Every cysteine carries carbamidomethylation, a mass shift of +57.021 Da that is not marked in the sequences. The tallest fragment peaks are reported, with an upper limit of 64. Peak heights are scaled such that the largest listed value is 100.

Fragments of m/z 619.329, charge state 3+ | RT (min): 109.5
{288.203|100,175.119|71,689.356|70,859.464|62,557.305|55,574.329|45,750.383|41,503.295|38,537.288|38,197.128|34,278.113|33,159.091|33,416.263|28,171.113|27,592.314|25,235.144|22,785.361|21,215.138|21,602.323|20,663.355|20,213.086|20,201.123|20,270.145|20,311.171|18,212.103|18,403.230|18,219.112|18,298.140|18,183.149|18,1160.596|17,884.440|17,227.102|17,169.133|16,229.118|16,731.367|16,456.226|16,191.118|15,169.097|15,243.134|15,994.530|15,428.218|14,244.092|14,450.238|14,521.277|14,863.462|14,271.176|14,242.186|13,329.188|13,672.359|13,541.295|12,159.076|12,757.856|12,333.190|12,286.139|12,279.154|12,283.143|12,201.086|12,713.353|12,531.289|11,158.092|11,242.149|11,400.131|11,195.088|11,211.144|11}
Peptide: VAEQIEDVIGIDASGAIR 99%
Mods: none
Chemical formula: C79H134N22O29
Calculated mass: 1854.9687 Da
Explained intensity: 50%
Bond coverage: 12 of 17
Taxon: Ruegeria pomeroyi
Measured neutral mass: 1854.965 Da
Peaks accounted for:
- y1-NH3, 158.092
- int(AS), 159.076
- b2, 171.113
- y1, 175.119
- int(AE), 201.086
- int(ID-CO), 201.123
- int(IE-CO), 215.138
- int(ID), 229.118
- int(QI), 242.149
- int(IE), 243.134
- y2-NH3, 271.176
- y6-NH3^2, 279.154
- int(GID), 286.139
- y2, 288.203
- y4, 416.263
- b4, 428.218
- y5, 503.295
- b5, 541.295
- y6-NH3, 557.305
- y6, 574.329
- y7, 689.356
- b7, 785.361
- y9, 859.464
- b8, 884.440

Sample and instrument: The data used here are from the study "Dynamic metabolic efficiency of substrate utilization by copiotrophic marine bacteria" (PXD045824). Species in the dataset: Alteromonas macleodii and Ruegeria pomeroyi DSS-3. The sample: strain: DSS-3; material: cells; medium: acetate. The digesting enzyme was trypsin. Spectra from Orbitrap Fusion.